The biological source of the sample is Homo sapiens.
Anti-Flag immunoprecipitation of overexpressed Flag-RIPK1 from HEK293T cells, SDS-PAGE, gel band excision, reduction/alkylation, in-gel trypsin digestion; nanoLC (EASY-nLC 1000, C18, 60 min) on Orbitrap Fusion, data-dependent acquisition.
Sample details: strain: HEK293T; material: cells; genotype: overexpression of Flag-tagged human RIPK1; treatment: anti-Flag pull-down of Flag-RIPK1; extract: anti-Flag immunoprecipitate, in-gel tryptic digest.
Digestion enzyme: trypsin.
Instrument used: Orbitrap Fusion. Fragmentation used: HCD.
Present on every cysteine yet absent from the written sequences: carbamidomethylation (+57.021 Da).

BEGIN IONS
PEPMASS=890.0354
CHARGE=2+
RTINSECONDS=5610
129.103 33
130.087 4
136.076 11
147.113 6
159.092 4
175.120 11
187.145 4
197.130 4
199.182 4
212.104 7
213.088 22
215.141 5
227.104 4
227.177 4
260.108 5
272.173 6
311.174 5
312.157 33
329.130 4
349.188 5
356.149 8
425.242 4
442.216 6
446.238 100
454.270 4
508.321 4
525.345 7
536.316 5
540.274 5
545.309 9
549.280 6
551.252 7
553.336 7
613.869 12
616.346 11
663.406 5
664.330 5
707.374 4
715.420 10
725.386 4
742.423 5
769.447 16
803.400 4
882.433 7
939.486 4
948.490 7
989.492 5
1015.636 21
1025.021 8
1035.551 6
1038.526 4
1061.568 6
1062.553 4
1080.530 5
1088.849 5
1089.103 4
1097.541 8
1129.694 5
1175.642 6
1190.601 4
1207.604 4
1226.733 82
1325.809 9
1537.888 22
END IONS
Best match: KLPDVPNPLQILYIR (confidence 0.90)
PTMs: none
Formula: C84H139N21O21
Monoisotopic mass: 1778.0454 Da
Backbone bonds with an ion: 5 of 14
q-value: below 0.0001
From protein: FAD synthase (FLAD1, Q8NFF5)
Taxon: Homo sapiens
Precursor neutral mass: 1778.056 Da
Stretches of unproven order: K1-L2, P3-D4, P6-N7, P8-I14
Interpreted peaks: y10 (1226.733), internal PDV (312.157), y13 (1537.888), y8 (1015.636), y13²⁺ (769.447), y10²⁺ (613.869), immonium Y (136.076), y1 (175.120), y11 (1325.809), b5 (553.336), a5 (525.345), b5-NH3 (536.316), y11²⁺ (663.406), internal VPN (311.174), internal LPDV (425.242), y8²⁺ (508.321), b4 (454.270)